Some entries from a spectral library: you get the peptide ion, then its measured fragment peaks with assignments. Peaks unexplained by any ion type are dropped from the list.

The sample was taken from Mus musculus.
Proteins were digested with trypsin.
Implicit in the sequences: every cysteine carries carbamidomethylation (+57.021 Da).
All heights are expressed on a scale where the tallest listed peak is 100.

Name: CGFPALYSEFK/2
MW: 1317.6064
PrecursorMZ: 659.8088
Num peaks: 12
218.056 22 b2
294.185 11 y2
337.133 71 a3
365.131 31 b3
435.222 10 int ALYS
477.750 14 y8++
510.252 20 y4
650.810 14 parent-H2O++
673.315 21 y5
786.400 46 y6
857.432 48 y7
954.488 100 y8
Est. probability: 99%

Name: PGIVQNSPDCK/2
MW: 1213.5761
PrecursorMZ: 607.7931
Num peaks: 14
268.166 37 b3
367.234 16 b4
422.173 16 y3
495.290 26 b5
519.225 53 y4
588.253 17 y5-H2O
720.295 100 y6
776.380 40 b8-NH3
848.351 96 y7
908.448 22 b9
930.392 15 y8-NH3
947.425 93 y8
1060.501 35 y9
1117.526 44 y10
Est. probability: 99%